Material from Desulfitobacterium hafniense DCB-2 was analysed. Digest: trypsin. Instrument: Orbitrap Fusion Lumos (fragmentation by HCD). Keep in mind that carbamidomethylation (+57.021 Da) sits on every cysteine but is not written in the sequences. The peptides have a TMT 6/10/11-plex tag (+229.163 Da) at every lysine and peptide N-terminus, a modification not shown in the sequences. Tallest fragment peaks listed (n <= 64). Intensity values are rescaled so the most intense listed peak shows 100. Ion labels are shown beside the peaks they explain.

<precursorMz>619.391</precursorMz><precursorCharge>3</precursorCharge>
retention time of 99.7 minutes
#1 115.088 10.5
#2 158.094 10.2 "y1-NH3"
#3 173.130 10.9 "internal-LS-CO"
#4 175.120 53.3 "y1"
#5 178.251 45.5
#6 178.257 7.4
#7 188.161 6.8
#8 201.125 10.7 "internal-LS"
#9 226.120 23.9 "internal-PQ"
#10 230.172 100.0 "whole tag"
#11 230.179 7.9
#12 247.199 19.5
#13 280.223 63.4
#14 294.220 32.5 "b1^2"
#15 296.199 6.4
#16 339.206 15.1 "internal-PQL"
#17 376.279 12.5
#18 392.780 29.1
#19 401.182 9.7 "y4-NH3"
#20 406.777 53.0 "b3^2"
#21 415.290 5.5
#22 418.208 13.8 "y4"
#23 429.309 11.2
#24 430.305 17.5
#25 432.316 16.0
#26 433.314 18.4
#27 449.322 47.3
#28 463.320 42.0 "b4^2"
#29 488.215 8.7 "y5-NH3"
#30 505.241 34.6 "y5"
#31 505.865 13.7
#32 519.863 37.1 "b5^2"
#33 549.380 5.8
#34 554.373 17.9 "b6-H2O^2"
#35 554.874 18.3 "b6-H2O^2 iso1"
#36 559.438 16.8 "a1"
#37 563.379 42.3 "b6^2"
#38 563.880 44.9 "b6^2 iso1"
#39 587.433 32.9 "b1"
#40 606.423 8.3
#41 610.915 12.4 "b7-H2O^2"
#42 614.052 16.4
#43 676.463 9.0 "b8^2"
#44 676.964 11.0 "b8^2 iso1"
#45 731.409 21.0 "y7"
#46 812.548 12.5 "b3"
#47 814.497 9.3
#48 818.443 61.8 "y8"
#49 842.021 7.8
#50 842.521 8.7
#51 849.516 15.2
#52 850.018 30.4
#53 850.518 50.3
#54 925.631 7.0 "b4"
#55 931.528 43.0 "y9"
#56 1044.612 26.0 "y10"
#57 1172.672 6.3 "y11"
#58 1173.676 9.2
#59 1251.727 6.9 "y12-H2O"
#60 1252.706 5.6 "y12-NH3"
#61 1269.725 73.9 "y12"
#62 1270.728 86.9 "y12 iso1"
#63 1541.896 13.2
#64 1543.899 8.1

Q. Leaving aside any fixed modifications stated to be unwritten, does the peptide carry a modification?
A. No, nothing to report.

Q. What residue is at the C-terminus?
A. Residue: arginine (R).

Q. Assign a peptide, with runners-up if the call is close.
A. KPQLLSLLSGGER (prob. 99%)

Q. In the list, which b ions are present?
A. b1, b3, b4, b5, b6 and b8.

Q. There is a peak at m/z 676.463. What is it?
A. mz=676.463; ion=b8^2; description=the first 8 residues (KPQLLSLL), charge 2+

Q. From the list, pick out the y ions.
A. y1, y4, y5, y7, y8, y9, y10, y11 and y12.